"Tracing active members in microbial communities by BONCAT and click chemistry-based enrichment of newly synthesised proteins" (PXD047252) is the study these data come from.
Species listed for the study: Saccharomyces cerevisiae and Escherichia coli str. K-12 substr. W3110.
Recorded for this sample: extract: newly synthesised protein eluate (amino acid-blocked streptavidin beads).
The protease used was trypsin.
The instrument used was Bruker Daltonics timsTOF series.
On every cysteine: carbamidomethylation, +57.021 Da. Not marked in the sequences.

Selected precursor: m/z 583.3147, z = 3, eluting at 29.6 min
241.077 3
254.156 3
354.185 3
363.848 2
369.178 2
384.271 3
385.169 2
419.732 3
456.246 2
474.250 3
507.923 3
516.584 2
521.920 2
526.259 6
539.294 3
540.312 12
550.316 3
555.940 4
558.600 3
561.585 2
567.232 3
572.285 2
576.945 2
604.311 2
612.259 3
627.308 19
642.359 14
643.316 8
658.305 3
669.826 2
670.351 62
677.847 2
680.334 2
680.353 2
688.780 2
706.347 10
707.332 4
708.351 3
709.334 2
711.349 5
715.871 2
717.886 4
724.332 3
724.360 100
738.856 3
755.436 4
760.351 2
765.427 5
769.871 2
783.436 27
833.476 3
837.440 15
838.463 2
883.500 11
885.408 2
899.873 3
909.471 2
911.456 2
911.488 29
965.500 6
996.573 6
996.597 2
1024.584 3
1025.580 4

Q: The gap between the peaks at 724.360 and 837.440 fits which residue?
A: The observed gap, 113.080, agrees with the residue mass of leucine or isoleucine (L/I), 113.084.

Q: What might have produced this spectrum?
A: RLAAEELQLPTSTYR [very strong]

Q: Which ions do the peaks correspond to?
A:
b8 2+ 456.246
y8-H2O 2+ 474.250
y4 526.259
y10 2+ 604.311
y5 627.308
b6 670.351
y6-H2O 706.347
y6-NH3 707.332
y6 724.360
a7 755.436
b7-H2O 765.427
b7 783.436
y7 837.440
a8 883.500
b8 911.488
y8 965.500
a9 996.573
b9 1024.584
b9 M+1 1025.580

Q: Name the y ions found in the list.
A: y4, y5, y6, y7, y8 and y10.